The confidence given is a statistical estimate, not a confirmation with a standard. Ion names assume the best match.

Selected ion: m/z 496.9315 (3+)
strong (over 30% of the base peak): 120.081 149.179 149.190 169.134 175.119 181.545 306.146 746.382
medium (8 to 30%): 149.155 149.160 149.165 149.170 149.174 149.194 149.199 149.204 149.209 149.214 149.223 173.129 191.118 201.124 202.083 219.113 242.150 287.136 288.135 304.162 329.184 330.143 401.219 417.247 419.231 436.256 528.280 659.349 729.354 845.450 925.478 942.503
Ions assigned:
- y(6), 746.382
- Imm-F, 120.081
- y(1), 175.119
- b(3), 306.146
- b(2), 219.113
- a(2), 191.118
- b(3)-H2O, 288.135
- y(5), 659.349
- y(8), 942.503
- SL-CO internal, 173.129
- SNQ internal, 330.143
- b(4)-H2O, 401.219
- y(3), 417.247
- SL internal, 201.124
- SN internal, 202.083
- LQ internal, 242.150
- y(7), 845.450
- y(2), 304.162
- y(8)-NH3, 925.478
- y(4)-NH3, 528.280
- y(6)-NH3, 729.354
- y(2)-NH3, 287.136
- b(4), 419.231
- SLQ internal, 329.184
ID: FASLQPVSNQIER (confidence 99%)
Calculated monoisotopic mass: 1487.7732 Da | Mass error: -0.4 ppm | Matched intensity: 62% | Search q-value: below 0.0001 | Organism: Mus musculus | Observed mass: 1487.773 Da | Order taken from the database: F1-A2, N9-Q10

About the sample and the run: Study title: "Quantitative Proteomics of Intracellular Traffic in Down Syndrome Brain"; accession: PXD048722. Taxonomy: Mus musculus. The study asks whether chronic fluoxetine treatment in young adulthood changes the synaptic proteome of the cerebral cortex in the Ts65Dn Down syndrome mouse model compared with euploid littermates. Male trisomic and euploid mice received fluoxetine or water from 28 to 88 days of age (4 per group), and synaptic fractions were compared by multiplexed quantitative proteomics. Sample conditions: strain: Ts65Dn x B6C3F1 offspring; material: cerebral cortex synaptic fraction; extract: Triton-insoluble synaptic fraction. Proteolysis: trypsin. Instrument used: Orbitrap Fusion.